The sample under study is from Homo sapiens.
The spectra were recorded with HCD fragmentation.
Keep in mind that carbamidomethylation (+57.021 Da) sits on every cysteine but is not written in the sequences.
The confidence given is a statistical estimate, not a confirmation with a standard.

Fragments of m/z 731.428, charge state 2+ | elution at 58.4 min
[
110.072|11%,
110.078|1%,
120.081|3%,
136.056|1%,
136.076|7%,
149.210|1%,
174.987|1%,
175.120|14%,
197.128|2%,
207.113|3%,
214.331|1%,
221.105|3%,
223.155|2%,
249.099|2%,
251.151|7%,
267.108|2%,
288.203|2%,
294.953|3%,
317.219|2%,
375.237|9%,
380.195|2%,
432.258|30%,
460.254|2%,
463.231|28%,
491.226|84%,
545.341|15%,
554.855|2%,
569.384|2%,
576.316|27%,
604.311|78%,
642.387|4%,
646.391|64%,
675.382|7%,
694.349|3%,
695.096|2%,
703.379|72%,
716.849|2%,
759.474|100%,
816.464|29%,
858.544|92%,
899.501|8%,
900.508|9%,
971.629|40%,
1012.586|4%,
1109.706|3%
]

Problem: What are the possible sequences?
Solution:
1. [Gln->pyro-Glu]-QIEHLVITLGSLR, 99%

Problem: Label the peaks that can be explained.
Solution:
immonium H: 110.072
y1+: 175.120
a2+: 197.128
b2-H2O+: 207.113
int. HL-CO: 223.155
int. EH-H2O: 249.099
int. HL: 251.151
int. EH: 267.108
y2+: 288.203
y3+: 375.237
int. IEH: 380.195
y4+: 432.258
a4+: 463.231
b4+: 491.226
y5+: 545.341
a5+: 576.316
b5+: 604.311
y6+: 646.391
a6+: 675.382
b6+: 703.379
y7+: 759.474
b7+: 816.464
y8+: 858.544
b8-H2O+: 899.501
y9+: 971.629
b9-H2O+: 1012.586

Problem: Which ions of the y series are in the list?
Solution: y1, y2, y3, y4, y5, y6, y7, y8 and y9.

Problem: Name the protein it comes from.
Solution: Nuclear receptor-interacting protein 3 (NRIP3, Q9NQ35), residues 167 to 179.

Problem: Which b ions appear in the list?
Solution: b4, b5, b6 and b7.

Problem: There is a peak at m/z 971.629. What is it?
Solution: The ion observed at m/z 971.629 is y9+. It represents the last 9 residues (LVITLGSLR), charge 1+.